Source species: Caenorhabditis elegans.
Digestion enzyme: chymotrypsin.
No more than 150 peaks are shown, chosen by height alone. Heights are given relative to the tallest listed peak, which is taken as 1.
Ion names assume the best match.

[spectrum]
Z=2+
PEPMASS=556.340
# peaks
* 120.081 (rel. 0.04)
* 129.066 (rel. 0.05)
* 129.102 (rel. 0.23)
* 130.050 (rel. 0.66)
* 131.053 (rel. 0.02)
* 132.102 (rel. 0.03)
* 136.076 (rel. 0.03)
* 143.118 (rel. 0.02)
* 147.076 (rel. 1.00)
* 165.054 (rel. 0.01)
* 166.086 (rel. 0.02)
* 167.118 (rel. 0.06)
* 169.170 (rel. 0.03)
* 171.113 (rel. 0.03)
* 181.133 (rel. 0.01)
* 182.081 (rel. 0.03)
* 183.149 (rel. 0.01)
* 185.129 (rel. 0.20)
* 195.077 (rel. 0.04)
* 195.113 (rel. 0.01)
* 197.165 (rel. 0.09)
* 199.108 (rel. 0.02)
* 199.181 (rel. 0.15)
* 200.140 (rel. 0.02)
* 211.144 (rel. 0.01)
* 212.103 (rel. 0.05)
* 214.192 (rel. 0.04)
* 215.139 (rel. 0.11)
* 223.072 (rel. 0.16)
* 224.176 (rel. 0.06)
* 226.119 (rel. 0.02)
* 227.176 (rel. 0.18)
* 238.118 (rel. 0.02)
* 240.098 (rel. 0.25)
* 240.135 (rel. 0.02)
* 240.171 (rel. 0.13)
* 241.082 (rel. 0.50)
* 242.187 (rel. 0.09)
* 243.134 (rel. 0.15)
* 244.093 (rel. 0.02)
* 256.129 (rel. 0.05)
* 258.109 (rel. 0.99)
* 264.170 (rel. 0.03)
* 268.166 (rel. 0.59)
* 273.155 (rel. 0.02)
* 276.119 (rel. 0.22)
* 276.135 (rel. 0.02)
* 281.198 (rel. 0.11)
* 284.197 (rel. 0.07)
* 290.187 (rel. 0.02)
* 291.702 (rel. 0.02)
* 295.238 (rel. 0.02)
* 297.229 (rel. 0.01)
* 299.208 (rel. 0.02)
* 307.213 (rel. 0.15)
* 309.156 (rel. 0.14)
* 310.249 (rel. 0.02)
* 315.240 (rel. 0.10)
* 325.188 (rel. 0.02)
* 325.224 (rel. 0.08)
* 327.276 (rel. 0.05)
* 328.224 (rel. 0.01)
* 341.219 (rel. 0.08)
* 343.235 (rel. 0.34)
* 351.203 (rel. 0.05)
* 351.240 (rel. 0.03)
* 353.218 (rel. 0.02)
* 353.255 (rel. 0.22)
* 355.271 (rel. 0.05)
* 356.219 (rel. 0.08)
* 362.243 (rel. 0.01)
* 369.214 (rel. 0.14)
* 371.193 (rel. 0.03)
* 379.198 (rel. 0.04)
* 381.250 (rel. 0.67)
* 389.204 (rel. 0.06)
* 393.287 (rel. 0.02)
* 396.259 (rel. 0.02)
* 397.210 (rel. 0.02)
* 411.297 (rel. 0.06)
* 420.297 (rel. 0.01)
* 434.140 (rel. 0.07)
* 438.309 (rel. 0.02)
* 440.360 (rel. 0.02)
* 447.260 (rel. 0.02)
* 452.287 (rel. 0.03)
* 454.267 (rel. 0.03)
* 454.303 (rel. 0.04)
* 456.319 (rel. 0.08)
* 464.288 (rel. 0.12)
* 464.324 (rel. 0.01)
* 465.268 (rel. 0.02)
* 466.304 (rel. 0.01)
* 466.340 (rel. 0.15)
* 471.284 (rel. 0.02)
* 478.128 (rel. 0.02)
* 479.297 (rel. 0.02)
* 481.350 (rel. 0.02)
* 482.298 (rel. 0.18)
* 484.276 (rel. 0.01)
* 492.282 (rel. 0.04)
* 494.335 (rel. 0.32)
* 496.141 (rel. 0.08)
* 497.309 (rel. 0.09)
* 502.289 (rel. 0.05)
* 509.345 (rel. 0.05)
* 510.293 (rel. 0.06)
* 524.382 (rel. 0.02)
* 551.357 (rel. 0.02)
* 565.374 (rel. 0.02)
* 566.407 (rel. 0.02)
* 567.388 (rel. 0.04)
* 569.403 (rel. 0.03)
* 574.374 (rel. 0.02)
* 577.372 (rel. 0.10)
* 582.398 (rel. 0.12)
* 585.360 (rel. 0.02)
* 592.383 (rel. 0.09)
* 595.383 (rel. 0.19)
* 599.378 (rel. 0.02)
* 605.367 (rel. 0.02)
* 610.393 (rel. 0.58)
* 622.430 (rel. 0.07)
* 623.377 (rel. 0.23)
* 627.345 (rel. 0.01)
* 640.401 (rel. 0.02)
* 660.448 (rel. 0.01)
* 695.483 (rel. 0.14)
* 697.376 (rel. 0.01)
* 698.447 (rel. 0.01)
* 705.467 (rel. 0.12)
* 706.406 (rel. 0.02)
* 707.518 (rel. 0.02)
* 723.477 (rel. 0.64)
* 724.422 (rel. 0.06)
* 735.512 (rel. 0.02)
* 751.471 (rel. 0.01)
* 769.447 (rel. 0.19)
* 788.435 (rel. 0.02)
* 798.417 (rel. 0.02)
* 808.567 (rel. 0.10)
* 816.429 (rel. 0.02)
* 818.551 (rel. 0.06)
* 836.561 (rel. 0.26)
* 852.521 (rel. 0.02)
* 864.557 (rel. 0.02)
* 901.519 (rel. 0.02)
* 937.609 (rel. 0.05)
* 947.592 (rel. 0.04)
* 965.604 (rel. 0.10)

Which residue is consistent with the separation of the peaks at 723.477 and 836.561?
The two peaks differ by 113.084; this matches leucine or isoleucine (L/I), residue mass 113.084.

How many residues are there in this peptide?
10 residues.

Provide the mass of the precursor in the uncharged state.
Multiplying (m/z − 1.00728) by 2 gives a neutral mass of 1110.665 Da.

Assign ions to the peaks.
y1 147.076, y2 276.119, y3 389.204, y4 502.289, y7 769.447, b2 242.187, b3 343.235, b5 497.309, b6 610.393, b7 723.477, b7^2 362.243, b8 836.561, b9 965.604, y1-18 129.066, y1-17 130.050, y2-18 258.109, y3-18 371.193, y4-18 484.276, b2-18 224.176, b3-18 325.224, b5-18 479.297, b6-18 592.383, b7-18 705.467, b8-18 818.551, b9-18 947.592, a2 214.192, a3 315.240, a6 582.398, a7 695.483, a8 808.567, a9 937.609, int. GI-28 143.118, int. GI 171.113, int. TP 199.108, int. IL-28 199.181, int. IT 215.139, int. IL 227.176, int. TPG-18 238.118, int. LE 243.134, int. TPG 256.129, int. PGI 268.166, int. GIL 284.197, int. LLE 356.219, int. ITPG 369.214, int. PGIL 381.250, int. PGILL 494.335, int. PGILLE 623.377, y1-17 M+1 131.053

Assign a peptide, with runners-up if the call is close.
KITPGILLEQ, near certain, 99%

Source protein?
Probable citrate synthase, mitochondrial (cts-1, P34575), residues 384 to 393.